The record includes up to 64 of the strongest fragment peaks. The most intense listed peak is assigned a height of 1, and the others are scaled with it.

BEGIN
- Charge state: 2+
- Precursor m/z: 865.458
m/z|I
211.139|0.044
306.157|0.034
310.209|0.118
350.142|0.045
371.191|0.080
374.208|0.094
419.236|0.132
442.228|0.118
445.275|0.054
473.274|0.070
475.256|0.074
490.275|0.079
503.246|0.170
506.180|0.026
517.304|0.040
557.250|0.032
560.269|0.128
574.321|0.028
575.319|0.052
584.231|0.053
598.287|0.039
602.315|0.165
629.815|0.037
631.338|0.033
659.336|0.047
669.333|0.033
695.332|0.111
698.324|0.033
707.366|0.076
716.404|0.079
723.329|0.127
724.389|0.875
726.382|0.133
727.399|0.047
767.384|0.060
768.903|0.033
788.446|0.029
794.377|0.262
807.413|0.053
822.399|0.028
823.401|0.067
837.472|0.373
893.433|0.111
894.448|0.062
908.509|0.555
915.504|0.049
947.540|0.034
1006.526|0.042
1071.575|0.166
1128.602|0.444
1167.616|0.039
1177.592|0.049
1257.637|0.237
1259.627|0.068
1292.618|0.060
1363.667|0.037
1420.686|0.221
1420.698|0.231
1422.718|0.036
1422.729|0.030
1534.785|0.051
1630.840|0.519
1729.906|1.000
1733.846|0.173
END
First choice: VPIYEGYALPHAIMR
Certainty: 99%
Molecular formula: C81H124N20O20S
Calculated mass: 1728.9021 Da
Intensity explained: 71%
Backbone bonds with an ion: 12 of 14
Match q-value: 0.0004
Precursor neutral mass: 1728.901 Da
Termini: one end was not made by the enzyme
Stretches of unproven order: P10-H11, M14-R15
Fragment assignments:
- y2, 306.157
- b3, 310.209
- PIY internal, 374.208
- y3, 419.236
- b4, 473.274
- y4, 490.275
- PIYE internal, 503.246
- PIYEG internal, 560.269
- a5, 574.321
- b5, 602.315
- a6, 631.338
- b6, 659.336
- y6-NH3, 707.366
- PIYEGY internal, 723.329
- y6, 724.389
- y13++, 767.384
- y14-NH3++, 807.413
- b7, 822.399
- y7, 837.472
- b8, 893.433
- y8, 908.509
- b9, 1006.526
- y9, 1071.575
- y10, 1128.602
- y11, 1257.637
- y12, 1420.698
- y14, 1630.840
- p, 1729.906

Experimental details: The origin of the sample is Mus musculus. Sample conditions: material: sperm from caudal epididymis; time: 8 weeks old; multiplexed genotypes: Tmem232 knockout and wild type. Cleavage enzyme: trypsin. MS/MS acquired on timsTOF Pro. Fragment m/z values are singly charged equivalents where a charge could be assigned, and as recorded otherwise.